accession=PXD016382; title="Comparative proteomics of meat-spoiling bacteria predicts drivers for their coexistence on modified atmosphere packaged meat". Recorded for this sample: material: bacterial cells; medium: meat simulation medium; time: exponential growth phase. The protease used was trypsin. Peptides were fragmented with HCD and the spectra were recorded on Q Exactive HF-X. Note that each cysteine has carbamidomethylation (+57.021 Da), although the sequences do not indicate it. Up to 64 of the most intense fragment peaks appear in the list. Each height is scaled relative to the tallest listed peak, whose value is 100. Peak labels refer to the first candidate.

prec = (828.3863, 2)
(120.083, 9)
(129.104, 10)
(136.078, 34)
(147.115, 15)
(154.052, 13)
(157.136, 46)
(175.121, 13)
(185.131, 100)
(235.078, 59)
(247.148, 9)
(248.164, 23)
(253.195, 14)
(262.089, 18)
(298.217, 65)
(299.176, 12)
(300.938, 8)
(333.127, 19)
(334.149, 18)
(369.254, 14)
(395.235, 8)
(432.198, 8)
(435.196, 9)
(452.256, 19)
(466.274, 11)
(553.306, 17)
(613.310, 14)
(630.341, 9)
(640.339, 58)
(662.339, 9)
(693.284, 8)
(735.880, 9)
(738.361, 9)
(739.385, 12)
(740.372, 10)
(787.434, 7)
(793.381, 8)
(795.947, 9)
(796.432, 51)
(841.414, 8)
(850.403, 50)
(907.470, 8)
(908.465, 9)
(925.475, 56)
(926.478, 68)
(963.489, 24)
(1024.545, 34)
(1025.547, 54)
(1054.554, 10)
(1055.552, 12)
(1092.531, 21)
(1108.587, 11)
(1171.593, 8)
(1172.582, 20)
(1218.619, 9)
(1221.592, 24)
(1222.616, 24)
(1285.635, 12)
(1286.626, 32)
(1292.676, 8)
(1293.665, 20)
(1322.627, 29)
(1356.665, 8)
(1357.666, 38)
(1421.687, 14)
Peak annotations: y1 (175.12), y5 (662.34), y6 (793.38), y7 (850.40), y8 (963.49), y9 (1092.53), y11 (1322.63), y12 (1421.69), b2 (235.08), b3 (334.15), b4 (435.20), b6 (693.28)
Shortlist: {"SM(ox)VTEEIGMNEMIR": "99%"}
Elemental formula: C66H114N18O25S3 | Theoretical neutral mass: 1654.7365 Da | Intensity explained: 19% | Bonds covered: 9 of 13 | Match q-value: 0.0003 | Protein's organism: Brochothrix thermosphacta | Measured neutral mass: 1654.758 Da
Apparently also in the isolation window: ALIANM(ox)VEGVSTGFTK, charge 2, m/z 827.44; its peaks: y1 (147.12), b2 (185.13), y2 (248.16), b3 (298.22), b4 (369.25), y3 (395.24), y4 (452.26), y5 (553.31), b6 (630.34), y6 (640.34), y8 (796.43), y9 (925.48), y10 (1024.55), y12 (1285.64), y13 (1356.67)